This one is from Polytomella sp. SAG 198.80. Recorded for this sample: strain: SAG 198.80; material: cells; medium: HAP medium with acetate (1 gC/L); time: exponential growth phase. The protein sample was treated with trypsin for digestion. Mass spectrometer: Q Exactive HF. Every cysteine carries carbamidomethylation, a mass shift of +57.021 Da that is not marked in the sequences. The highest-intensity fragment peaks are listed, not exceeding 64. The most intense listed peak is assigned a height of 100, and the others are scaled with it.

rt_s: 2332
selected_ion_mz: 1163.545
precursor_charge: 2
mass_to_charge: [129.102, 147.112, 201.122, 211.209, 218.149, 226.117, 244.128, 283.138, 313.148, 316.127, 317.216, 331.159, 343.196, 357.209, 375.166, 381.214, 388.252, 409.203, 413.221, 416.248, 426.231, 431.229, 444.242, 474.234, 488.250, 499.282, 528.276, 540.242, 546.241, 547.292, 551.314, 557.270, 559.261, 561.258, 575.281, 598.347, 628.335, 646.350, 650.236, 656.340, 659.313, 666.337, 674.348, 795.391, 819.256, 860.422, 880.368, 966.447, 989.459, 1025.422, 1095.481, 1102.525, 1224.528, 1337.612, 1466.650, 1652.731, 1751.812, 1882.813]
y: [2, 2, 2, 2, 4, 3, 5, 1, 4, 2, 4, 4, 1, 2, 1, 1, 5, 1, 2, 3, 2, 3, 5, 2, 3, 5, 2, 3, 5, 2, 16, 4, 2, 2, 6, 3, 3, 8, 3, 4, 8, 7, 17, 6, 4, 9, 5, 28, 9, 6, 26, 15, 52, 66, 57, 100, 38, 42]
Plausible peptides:
#1 DKSIMVWEIEEGNEDYAVAK | high
PTMs: none | Elemental formula: C102H156N24O36S | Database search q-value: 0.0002 | Observed mass: 2325.075 Da
Fragment assignments: 129.102 is y1-H2O+; 147.112 is y1+; 201.122 is y2-NH3+; 218.149 is y2+; 226.117 is b2-H2O+; 244.128 is b2+; 313.148 is b3-H2O+; 316.127 is internal-WE; 317.216 is y3+; 331.159 is b3+; 388.252 is y4+; 416.248 is a4+; 426.231 is b4-H2O+; 431.229 is internal-SIMV; 444.242 is b4+; 528.276 is internal-VWEI; 551.314 is y5+; 557.270 is b5-H2O+; 575.281 is b5+; 646.350 is a6+; 656.340 is b6-H2O+; 666.337 is y6+; 674.348 is b6+; 860.422 is b7+; 966.447 is y9+; 989.459 is b8+; 1095.481 is y10+; 1224.528 is y11+; 1337.612 is y12+; 1466.650 is y13+; 1652.731 is y14+; 1751.812 is y15+